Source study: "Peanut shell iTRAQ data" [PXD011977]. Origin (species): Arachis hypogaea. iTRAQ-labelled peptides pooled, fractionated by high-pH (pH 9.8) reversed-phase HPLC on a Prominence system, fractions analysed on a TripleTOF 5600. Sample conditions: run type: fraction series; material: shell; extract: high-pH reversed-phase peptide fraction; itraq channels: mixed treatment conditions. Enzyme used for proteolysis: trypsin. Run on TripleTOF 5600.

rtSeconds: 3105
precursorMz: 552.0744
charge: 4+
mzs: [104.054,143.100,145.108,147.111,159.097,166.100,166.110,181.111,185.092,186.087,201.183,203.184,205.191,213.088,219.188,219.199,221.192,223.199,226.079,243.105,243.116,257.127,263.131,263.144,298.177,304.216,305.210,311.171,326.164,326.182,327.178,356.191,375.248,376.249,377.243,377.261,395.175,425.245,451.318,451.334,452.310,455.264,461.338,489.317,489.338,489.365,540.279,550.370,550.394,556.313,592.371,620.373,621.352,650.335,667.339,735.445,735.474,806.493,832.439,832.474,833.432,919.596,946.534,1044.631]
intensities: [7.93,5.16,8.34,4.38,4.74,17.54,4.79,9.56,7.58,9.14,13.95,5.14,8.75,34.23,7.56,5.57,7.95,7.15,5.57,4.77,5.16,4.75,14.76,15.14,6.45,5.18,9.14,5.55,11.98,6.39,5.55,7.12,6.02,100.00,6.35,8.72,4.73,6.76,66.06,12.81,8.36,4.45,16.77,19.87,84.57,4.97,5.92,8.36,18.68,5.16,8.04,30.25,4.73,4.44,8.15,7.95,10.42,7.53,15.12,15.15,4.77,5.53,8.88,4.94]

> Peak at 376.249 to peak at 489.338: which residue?
The gap equals 113.089 and corresponds to leucine or isoleucine (L/I), which has a residue mass of 113.084.

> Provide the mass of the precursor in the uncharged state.
From (m/z − 1.00728) × 4 we get 2204.268 Da.

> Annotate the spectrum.
104.054: imm M | 185.092: internal PD-28 | 186.087: internal AN | 213.088: internal PD | 257.127: internal ANA | 356.191: internal NQL | 376.249: b1 | 451.318: y1 | 455.264: internal IVNQ | 461.338: a2 | 489.338: b2 | 550.394: y2 | 592.371: a3 | 620.373: b3 | 667.339: internal PDIVNQ | 735.474: y4 | 806.493: y5 | 832.439: b5 | 919.596: y6

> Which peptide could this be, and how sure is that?
[+304.2054]-AIMPDIVNQLANAVK[+304.2054] (prob. 99%)

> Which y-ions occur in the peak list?
y1, y2, y4, y5 and y6.